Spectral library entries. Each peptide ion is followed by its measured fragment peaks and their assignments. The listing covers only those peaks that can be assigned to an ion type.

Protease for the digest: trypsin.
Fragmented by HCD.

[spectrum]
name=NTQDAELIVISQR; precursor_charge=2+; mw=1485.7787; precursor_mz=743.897
mz	Abundance %	assignment
175.119	26	y1
188.103	24	a2
198.087	9	b2-H2O
199.072	4	b2-NH3
201.086	5	internal-AE
216.098	29	b2
230.112	4	internal-TQ
243.134	5	internal-EL
244.093	12	internal-QD
298.102	4	internal-DAE-H2O
303.178	3	y2
315.130	8	internal-QDA
316.112	4	internal-DAE
326.147	10	b3-H2O
327.130	9	b3-NH3
344.156	3	b3
345.142	9	internal-TQD
373.183	10	y3-NH3
390.209	61	y3
441.173	12	b4-H2O
442.161	12	b4-NH3
459.184	10	b4
503.293	56	y4
513.198	10	b5-NH3
530.221	4	b5
602.361	100	y5
627.347	14	y11-H2O^2
641.255	3	b6-H2O
659.263	10	b6
715.445	81	y6
754.337	5	b7-H2O
755.322	12	b7-NH3
772.345	5	b7
828.529	75	y7
957.568	61	y8
1028.610	63	y9
1143.637	88	y10
1254.675	13	y11-NH3
1271.701	31	y11
1272.695	32	y11 iso1
ID confidence: very strong